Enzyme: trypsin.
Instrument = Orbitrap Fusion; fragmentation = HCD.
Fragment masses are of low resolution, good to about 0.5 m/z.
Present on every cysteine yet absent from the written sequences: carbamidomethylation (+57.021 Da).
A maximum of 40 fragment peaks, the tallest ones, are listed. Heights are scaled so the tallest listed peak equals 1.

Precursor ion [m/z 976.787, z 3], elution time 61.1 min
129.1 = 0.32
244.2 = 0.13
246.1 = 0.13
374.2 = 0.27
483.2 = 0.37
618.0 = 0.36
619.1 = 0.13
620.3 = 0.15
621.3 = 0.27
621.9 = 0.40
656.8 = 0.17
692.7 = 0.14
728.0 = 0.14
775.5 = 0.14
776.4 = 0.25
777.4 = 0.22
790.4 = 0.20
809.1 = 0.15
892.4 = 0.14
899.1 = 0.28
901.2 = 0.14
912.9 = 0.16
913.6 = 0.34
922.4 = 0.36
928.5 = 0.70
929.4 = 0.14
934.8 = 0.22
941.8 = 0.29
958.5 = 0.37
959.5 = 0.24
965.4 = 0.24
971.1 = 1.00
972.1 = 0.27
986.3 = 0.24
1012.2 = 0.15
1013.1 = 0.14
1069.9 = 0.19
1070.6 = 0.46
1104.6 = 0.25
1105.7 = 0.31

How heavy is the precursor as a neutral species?
2927.339 Da. Working: subtract the proton mass 1.00728 from the m/z, then multiply by 3.

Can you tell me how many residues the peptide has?
29 residues in total.

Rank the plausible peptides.
GRGPDSCIDAVGCEAAAHGAADAVMDKVK
Confidence in the match: firm, 99%

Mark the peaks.
  971.1 p-H2O+++
  928.5 b28+++
  958.5 b9
  483.2 b5
  129.1 y1-H2O
  1105.7 b23++
  374.2 y3
  1104.6 y11
  986.3 y20++
  790.4 y7
  1069.9 b22++
  656.8 y13++
  912.9 b18++
  620.3 y5
  809.1 b16++
  728.0 y15++
  901.2 y18++
  692.7 y14++
  246.1 y2

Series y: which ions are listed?
y2, y3, y5, y7, y11, y13, y14, y15, y18 and y20.

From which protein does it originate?
Glutathione-dependent formaldehyde dehydrogenase (HKX05_19815, A0A7Y7QYK4, Sphingomonas sanguinis), residues 251 to 279.